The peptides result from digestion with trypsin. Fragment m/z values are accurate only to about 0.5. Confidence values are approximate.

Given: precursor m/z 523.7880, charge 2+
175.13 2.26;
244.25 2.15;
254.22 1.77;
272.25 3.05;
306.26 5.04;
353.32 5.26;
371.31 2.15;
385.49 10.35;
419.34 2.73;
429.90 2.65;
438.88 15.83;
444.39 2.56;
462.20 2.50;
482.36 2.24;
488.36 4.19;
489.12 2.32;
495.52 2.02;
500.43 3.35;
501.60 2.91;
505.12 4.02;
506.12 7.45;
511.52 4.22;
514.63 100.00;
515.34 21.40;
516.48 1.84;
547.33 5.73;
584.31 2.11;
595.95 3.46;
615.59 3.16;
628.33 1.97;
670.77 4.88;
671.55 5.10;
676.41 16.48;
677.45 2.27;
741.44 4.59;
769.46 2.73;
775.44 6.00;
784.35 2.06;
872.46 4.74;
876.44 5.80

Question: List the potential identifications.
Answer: {"GLTVEQIMR": "very strong"}

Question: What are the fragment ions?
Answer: 175.13 (y1), 244.25 (a3), 254.22 (b3-H2O), 272.25 (b3), 306.26 (y2), 353.32 (b4-H2O), 371.31 (b4), 419.34 (y3), 438.88 (y7++), 482.36 (b5-H2O), 495.52 (y8++), 500.43 (b5), 514.63 (precursor-H2O++), 547.33 (y4), 628.33 (b6), 676.41 (y5), 677.45 (y5 13C), 741.44 (b7), 775.44 (y6), 872.46 (b8), 876.44 (y7)